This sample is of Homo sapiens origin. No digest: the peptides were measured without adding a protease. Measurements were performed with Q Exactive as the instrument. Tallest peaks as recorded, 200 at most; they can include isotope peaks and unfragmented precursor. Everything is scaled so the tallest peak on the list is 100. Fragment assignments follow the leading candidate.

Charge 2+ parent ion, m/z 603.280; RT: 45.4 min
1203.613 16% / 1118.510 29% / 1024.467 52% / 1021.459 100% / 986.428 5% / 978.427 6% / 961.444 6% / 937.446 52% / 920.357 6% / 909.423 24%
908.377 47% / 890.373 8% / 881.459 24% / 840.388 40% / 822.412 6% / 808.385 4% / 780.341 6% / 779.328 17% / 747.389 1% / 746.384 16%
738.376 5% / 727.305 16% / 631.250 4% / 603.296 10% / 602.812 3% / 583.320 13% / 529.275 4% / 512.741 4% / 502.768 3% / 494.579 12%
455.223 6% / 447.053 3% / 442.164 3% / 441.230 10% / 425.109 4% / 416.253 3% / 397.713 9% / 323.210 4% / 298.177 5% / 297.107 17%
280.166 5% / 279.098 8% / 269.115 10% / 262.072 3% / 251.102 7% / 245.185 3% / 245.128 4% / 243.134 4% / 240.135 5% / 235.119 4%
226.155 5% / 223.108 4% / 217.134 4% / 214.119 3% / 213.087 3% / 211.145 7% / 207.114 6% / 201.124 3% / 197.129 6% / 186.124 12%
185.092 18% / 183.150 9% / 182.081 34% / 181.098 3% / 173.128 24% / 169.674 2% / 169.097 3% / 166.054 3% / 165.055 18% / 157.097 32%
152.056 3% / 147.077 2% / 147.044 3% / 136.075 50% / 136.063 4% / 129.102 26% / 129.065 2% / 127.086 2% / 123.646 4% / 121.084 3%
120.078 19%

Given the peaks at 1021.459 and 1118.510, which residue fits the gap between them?
The gap is 97.051, which matches proline (P), residue mass 97.053.

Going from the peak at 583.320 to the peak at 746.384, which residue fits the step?
The distance between the peaks is 163.064, which fits the residue mass of tyrosine (Y), 163.063.

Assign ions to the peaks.
imm Y: 136.08
a2: 157.10
y1: 182.08
PL-28 internal: 183.15
b2: 185.09
PL internal: 211.15
LE internal: 243.13
y2-18: 279.10
b3-18: 280.17
y2: 297.11
b3: 298.18
y3-18: 442.16
b7^2: 455.22
b8^2: 512.74
b5: 583.32
b6: 746.38
b6 iso1: 747.39
y5: 779.33
PLERYY internal: 822.41
y6-18: 890.37
y6: 908.38
y7: 1021.46
b8: 1024.47
y8: 1118.51

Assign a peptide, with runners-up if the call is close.
SPLERYYDY [almost certain, 99%]

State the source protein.
Melanotransferrin (MELTF, P08582), residues 202 to 210.

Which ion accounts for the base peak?
The peak at m/z 1021.459 is y7: the last 7 residues (LERYYDY), charge 1+.

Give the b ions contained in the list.
b2, b3, b5, b6, b7 and b8.

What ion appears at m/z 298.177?
m/z 298.177 is identified as b3, representing the first 3 residues (SPL), charge 1+.